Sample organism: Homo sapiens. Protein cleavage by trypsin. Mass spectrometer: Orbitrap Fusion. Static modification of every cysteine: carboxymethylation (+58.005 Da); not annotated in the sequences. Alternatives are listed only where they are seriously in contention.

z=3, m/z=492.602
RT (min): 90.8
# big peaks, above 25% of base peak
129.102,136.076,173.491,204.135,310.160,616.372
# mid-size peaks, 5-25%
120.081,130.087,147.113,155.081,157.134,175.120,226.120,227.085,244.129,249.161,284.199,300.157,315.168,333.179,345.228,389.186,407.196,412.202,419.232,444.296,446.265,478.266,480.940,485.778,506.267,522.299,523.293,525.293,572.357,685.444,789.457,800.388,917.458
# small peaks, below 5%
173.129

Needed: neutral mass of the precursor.
Using (m/z − 1.00728) × 3, the mass is 1474.784 Da.

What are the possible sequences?
DKYVK[Biotin]GLIEGK, probability 90%

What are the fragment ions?
129.102	y1-H2O
130.087	y1-NH3
136.076	Y immonium
147.113	y1
204.135	y2
226.120	b2-H2O
244.129	b2
284.199	internal GLI
300.157	internal IEG
315.168	y3-H2O
333.179	y3
389.186	b3-H2O
407.196	b3
412.202	internal K[Biotin]G
446.265	y4
478.266	a4
485.778	y7^2
506.267	b4
525.293	internal K[Biotin]GL
616.372	y6
917.458	b6

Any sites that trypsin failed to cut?
Yes, 1; the enzyme did not cut after K2.

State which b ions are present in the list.
b2, b3, b4 and b6.